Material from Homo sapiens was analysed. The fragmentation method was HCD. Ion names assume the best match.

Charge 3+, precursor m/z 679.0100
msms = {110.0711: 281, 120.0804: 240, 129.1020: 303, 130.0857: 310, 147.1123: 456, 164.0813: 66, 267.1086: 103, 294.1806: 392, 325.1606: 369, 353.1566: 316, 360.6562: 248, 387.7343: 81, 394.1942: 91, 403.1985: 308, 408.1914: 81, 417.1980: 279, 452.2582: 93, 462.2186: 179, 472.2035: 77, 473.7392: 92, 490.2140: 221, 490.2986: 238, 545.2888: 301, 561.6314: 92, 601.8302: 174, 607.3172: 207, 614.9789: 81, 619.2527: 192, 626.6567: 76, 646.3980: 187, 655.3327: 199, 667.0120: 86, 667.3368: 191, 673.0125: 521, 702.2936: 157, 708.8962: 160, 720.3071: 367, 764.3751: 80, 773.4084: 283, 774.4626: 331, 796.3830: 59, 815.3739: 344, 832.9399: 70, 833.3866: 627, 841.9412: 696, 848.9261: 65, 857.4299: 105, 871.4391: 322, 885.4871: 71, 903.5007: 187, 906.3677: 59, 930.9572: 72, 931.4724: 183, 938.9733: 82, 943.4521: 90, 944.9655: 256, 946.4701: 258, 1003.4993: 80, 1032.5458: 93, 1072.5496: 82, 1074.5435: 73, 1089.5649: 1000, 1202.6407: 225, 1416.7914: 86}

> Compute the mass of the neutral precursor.
By the relation M = (m/z − 1.00728) × 3, M is 2034.008 Da.

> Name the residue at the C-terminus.
Lysine, i.e. K.

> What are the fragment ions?
147.1123 = y1, 294.1806 = y2, 490.2986 = y4, 646.3980 = y5, 774.4626 = y6, 387.7343 = y6++, 903.5007 = y7, 452.2582 = y7++, 1032.5458 = y8, 1089.5649 = y9, 545.2888 = y9++, 1202.6407 = y10, 601.8302 = y10++, 1416.7914 = y12, 708.8962 = y12++, 773.4084 = y13++, 841.9412 = y14++, 607.3172 = y15+++, 938.9733 = y16++, 655.3327 = y17+++, 353.1566 = b4, 490.2140 = b5, 619.2527 = b6, 720.3071 = b7, 360.6562 = b7++, 833.3866 = b8, 417.1980 = b8++, 946.4701 = b9, 473.7392 = b9++, 1003.4993 = b10, 871.4391 = b16++, 944.9655 = b17++, 129.1020 = y1-H2O, 130.0857 = y1-NH3, 885.4871 = y7-H2O, 1072.5496 = y9-NH3, 832.9399 = y14-H2O++, 472.2035 = b5-H2O, 702.2936 = b7-H2O, 815.3739 = b8-H2O, 408.1914 = b8-H2O++, 764.3751 = b14-H2O++, 325.1606 = a4, 462.2186 = a5, 673.0125 = precursor-H2O+++, 267.1086 = internal HE, 110.0711 = immonium H, 120.0804 = immonium F

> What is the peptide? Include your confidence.
ASGHHETLIGEEQRPVFK
Match confidence: 90%
Lower-ranked matches: none